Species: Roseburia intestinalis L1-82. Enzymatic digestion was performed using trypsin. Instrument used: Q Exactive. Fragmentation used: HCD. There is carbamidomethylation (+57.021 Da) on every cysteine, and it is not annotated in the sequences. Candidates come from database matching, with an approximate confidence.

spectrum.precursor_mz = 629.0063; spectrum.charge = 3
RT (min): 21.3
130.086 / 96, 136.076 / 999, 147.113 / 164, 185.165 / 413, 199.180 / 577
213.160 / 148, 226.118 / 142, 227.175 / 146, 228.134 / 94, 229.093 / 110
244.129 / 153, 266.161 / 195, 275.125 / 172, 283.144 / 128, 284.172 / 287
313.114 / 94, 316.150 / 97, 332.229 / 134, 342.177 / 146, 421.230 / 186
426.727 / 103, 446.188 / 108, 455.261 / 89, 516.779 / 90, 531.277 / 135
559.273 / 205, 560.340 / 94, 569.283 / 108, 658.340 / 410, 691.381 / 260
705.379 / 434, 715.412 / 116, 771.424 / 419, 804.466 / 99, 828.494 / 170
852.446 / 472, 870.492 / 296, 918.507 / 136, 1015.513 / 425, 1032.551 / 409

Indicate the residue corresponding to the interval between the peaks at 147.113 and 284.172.
Measured gap 137.059 versus residue mass 137.059: a match to histidine (H).

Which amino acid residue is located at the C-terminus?
Lysine (K).

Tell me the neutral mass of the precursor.
The value is 1883.997 Da, the product of (m/z − 1.00728) and 3.

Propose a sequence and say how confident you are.
LVDKSDIVYFGNLHHK, 0.99

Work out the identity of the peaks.
147.11 [y1 +K], 284.17 [y2 +H], 421.23 [y3 +H], 705.38 [y6 +GNL], 852.45 [y7 +F], 426.73 [y7²⁺], 1015.51 [y8 +Y], 213.16 [b2 +LV], 658.34 [b6], 771.42 [b7 +I], 870.49 [b8 +V], 130.09 [y1-NH3], 266.16 [y2-H2O], 185.17 [a2], 228.13 [int. NL], 244.13 [int. DK], 275.13 [int. HH], 316.15 [int. SDI], 446.19 [int. DKSD], 136.08 [imm. Y]
Further peaks fit a co-eluting peptide: LINNIMLDGKK (2+), giving 227.18 [b2], 332.23 [y3], 455.26 [b4], 560.34 [y5], 691.38 [y6], 804.47 [y7], 918.51 [y8], 1032.55 [y9]